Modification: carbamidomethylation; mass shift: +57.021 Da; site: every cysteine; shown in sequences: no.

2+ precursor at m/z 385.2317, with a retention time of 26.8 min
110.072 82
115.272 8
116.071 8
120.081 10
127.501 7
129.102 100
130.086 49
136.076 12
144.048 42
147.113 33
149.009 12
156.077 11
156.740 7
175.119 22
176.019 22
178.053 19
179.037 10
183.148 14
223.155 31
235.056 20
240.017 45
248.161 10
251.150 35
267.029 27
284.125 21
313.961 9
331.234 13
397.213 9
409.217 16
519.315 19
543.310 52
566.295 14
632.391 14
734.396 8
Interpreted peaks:
ion	m/z
y1 +K	147.113
y2 +T	248.161
y5 +ASL	519.315
y6 +L	632.391
b2 +HL	251.150
b4 +AS	409.217
y1-H2O	129.102
y1-NH3	130.086
a2	223.155
Imm-H	110.072
Rank 1: HLASLTK - probable, 95%
PTMs: none; Precursor mass error: -0.7 ppm; Share of listed intensity explained: 48%; Cleavages seen: 5 of 6; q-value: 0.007; Stretches of unproven order: A3-S4

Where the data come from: Protease: trypsin. MS2 spectra: HCD, acquired on Q Exactive.